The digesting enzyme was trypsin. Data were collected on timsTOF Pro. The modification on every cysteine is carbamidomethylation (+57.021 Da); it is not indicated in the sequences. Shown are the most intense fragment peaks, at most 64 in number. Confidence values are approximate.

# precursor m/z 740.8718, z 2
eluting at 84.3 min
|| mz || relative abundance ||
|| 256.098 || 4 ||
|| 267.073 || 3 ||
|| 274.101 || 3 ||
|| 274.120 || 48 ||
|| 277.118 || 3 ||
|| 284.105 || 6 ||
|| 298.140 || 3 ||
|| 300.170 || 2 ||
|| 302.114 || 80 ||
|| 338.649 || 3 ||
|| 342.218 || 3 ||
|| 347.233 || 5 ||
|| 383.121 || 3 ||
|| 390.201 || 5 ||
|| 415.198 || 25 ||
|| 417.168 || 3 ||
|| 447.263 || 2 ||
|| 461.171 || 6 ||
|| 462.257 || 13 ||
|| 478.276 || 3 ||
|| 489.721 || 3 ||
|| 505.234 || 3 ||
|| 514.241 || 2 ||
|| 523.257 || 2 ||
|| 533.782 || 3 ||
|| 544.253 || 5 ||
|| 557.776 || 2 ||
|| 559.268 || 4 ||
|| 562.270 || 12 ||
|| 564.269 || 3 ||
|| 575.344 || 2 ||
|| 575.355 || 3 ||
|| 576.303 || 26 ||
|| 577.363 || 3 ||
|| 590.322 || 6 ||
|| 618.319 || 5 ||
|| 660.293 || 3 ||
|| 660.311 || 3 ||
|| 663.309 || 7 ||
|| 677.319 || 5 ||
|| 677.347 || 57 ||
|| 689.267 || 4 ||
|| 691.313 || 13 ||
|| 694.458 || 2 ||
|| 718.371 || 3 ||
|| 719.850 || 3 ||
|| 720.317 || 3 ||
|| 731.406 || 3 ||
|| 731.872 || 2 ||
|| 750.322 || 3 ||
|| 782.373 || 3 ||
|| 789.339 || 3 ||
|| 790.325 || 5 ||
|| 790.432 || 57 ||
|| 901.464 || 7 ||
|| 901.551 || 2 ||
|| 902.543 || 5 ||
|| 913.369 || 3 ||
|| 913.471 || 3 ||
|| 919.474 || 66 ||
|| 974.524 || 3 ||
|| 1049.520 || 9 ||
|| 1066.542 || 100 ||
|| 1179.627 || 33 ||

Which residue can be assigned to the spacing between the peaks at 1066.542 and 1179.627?
The distance between the peaks is 113.085, which fits the residue mass of leucine or isoleucine (L/I), 113.084.

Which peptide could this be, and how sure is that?
DWIFEITNDSIK
Est. probability: 99%
Not ruled out: none close

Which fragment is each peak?
* 274.12 = a2
* 277.12 = int FE
* 284.11 = b2-H2O
* 300.17 = int WI
* 302.11 = b2
* 347.23 = y3
* 390.20 = int IFE
* 415.20 = b3
* 462.26 = y4
* 533.78 = y9++
* 544.25 = b4-H2O
* 559.27 = y5-NH3
* 562.27 = b4
* 576.30 = y5
* 590.32 = y10++
* 660.31 = y6-NH3
* 677.35 = y6
* 691.31 = b5
* 731.87 = parent-H2O++
* 790.43 = y7
* 901.46 = y8-H2O
* 919.47 = y8
* 1049.52 = y9-NH3
* 1066.54 = y9
* 1179.63 = y10

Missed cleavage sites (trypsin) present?
Zero missed sites.

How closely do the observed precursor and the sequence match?
Compared with the calculated m/z (740.8696), the error amounts to +3.0 ppm.

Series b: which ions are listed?
b2, b3, b4 and b5.

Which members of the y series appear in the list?
y3, y4, y5, y6, y7, y8, y9 and y10.